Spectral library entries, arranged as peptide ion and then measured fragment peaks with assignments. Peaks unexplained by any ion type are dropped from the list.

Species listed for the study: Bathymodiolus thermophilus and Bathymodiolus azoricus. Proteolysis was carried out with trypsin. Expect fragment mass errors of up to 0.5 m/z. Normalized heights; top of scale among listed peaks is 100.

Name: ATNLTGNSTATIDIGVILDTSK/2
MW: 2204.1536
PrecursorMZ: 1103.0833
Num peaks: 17
335.37 24 y3+
382.49 27 b4-H2O+
400.33 33 b4+
655.59 18 b7-NH3+
658.42 18 y6-H2O+
676.52 48 y6+
832.62 76 y8+
914.58 100 b10-NH3+
931.54 36 b10+
959.99 18 y19++
1060.80 76 y10+
1274.79 70 y12+
1345.99 24 y13+
1373.80 36 b14+
1648.05 42 y16+
1805.84 39 y18+
1972.27 33 b20+
Certainty: confident, 99%

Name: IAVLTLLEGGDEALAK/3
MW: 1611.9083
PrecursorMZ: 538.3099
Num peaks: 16
218.25 24 y2+
352.42 23 y7++
397.31 27 b4+
427.42 60 b8++
498.49 44 b5+
501.99 32 y10++
611.53 49 b6+
703.41 47 y7+
714.98 37 y14++
724.57 50 b7+
725.45 23 b7+ isotope
733.95 24 b15++
760.36 100 y8+
761.28 37 y8+ isotope
853.64 25 b8+
889.45 40 y9+
Certainty: confident, 99%

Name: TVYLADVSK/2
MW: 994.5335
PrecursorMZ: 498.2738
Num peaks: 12
173.09 22 a2+
201.11 20 b2+
364.28 6 b3+
398.41 7 y7++
448.38 8 y4+
477.36 5 b4+
489.09 12 parent-H2O++
519.30 8 y5+
632.38 10 y6+
633.41 3 y6+ isotope
795.45 100 y7+
796.45 27 y7+ isotope
Certainty: confident, 99%

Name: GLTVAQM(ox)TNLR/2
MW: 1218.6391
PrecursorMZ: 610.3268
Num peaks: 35
254.26 11 b3-H2O+
272.23 4 b3+
288.41 6 y2+
353.37 11 b4-H2O+
371.32 5 b4+
402.34 6 y3+
424.35 11 b5-H2O+
442.32 6 b5+
475.00 14 y8++
503.37 16 y4+
504.25 3 y4+ isotope
516.47 11 y9-H2O++
525.44 42 y9++
570.44 4 b6+
572.90 23 y10-H2O++
601.50 100 parent-H2O++
650.35 16 y5+
651.45 4 y5+ isotope
699.44 5 b7-H2O+
717.51 9 b7+
778.49 38 y6+
779.46 10 y6+ isotope
800.50 2 b8-H2O+
818.56 4 b8+
832.51 3 y7-NH3+
849.50 49 y7+
850.51 20 y7+ isotope
915.57 2 b9-NH3+
932.52 6 b9+
948.57 8 y8+
949.60 4 y8+ isotope
1027.68 3 b10-H2O+
1028.58 5 b10-NH3+
1045.52 6 b10+
1046.55 2 b10+ isotope
Certainty: confident, 99%